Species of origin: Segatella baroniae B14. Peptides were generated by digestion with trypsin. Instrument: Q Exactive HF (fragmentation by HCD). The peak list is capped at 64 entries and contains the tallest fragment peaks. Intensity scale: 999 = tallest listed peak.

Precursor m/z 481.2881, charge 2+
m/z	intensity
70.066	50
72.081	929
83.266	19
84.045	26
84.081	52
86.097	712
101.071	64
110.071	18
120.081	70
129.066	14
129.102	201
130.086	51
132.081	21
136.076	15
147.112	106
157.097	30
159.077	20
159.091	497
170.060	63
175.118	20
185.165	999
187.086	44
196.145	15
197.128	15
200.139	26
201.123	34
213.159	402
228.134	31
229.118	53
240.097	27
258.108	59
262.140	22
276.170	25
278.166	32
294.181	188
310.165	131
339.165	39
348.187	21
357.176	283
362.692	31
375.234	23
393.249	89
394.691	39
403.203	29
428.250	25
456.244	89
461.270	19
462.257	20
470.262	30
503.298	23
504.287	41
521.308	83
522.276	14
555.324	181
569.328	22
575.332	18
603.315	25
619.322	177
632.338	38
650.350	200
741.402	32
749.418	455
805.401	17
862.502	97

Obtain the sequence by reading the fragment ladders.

Precursor: m/z 481.2881; charge: 2+; neutral mass: 960.562 Da.

Reading the y ions from the C-terminus, with water plus a proton (19.018) as the start:
y1 147.112: +128.094 = K
y2 294.181: +147.069 = F
y3 393.249: +99.068 = V
y4 521.308: +128.059 = Q
y5 650.350: +129.042 = E
y6 749.418: +99.068 = V
y7 862.502: +113.084 = L/I
The last y ion falls 99.07 short of MH+, which corresponds to V

b series, read from the N-terminus, starting from a proton (1.007):
b2 213.159: +212.152 = possibly L/I + V (order not shown)
b? 569.328: +356.169 = a gap, left open
From the final b ion to the whole peptide (MH+ minus water): 374.23 = a gap, left open

The matched peptide is VLVEQVFK, calculated mass 960.564 Da. Telling L from I takes more than these masses.

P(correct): 99%
Labelled peaks:
- 147.112: y1
- 294.181: y2
- 393.249: y3
- 521.308: y4
- 650.350: y5
- 749.418: y6
- 862.502: y7
- 213.159: b2
- 569.328: b5
- 129.102: y1-H2O
- 130.086: y1-NH3
- 276.170: y2-H2O
- 503.298: y4-H2O
- 632.338: y5-H2O
- 185.165: a2
- 200.139: internal-QV-CO
- 201.123: internal-VE-CO
- 228.134: internal-QV
- 229.118: internal-VE
- 240.097: internal-EQ-H2O
- 258.108: internal-EQ
- 339.165: internal-VEQ-H2O
- 357.176: internal-VEQ
- 456.244: internal-VEQV
- 470.262: internal-LVEQ
- 72.081: immonium V
- 84.045: immonium E-H2O
- 84.081: immonium K-NH3
- 86.097: immonium L/I
- 101.071: immonium Q
- 120.081: immonium F